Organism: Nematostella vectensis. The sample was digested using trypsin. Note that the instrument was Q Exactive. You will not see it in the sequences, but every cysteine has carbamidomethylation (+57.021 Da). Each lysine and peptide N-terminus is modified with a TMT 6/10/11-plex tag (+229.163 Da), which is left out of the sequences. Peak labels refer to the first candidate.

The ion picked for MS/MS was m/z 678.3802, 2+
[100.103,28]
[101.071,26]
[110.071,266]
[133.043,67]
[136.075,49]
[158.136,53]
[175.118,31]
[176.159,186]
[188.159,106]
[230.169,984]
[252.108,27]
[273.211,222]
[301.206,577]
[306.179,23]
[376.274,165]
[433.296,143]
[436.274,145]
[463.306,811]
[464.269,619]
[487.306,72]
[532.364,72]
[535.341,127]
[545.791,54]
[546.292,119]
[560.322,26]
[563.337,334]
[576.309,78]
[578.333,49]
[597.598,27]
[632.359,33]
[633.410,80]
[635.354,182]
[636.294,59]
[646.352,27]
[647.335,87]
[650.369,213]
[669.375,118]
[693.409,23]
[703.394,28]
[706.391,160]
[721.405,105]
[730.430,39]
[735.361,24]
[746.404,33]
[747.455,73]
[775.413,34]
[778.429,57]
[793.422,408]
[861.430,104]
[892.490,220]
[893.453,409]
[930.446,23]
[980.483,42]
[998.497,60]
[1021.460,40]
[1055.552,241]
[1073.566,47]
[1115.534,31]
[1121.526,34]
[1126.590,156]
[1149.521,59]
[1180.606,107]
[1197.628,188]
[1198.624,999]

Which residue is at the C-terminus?
K, that is, lysine.

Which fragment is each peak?
y1 at 376.274, y2 at 463.306, y3 at 578.333, y4 at 635.354, y5 at 706.391, b3 at 487.306, b4 at 650.369, b5 at 721.405, b6 at 778.429, b7 at 893.453, b8 at 980.483, y3-H2O at 560.322, b4-H2O at 632.359, b5-H2O at 703.394, a5 at 693.409, p-H2O 2+ at 669.375, imm. Y at 136.075, tag ion at 230.169

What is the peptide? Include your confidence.
IGSYAGDSK
How sure: 0.99